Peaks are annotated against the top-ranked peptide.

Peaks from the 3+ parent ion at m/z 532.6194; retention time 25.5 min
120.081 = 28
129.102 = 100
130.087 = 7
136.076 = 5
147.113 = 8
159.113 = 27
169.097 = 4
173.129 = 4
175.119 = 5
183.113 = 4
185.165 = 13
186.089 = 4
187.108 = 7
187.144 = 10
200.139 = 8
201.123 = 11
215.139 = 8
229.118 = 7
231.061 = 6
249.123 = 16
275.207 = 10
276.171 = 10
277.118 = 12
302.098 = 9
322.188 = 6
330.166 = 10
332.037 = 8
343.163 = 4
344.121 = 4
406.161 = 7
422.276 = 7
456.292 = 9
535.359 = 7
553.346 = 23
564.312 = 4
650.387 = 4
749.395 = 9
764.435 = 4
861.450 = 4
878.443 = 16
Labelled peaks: 120.081 Imm-F, 129.102 y1-H2O, 130.087 y1-NH3, 147.113 y1, 183.113 b2-NH3, 200.139 b2, 275.207 y2, 343.163 internal NDL, 344.121 internal NND, 406.161 internal FEE, 422.276 y3, 535.359 y4, 650.387 y5, 764.435 y6, 861.450 y7-NH3
Shortlist:
1. AKFEELNNDLFKK (prob. 0.99)
Mods: none | Molecular formula: C73H114N18O22 | Calculated monoisotopic mass: 1594.8355 Da | Precursor error: +0.5 ppm | Cleavages seen: 7 of 12 | Observed mass: 1594.836 Da

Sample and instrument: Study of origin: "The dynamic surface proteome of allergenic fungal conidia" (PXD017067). Sample details: organism: Alternaria alternata; material: resting conidia. The digest was prepared with trypsin. Acquired on Q Exactive.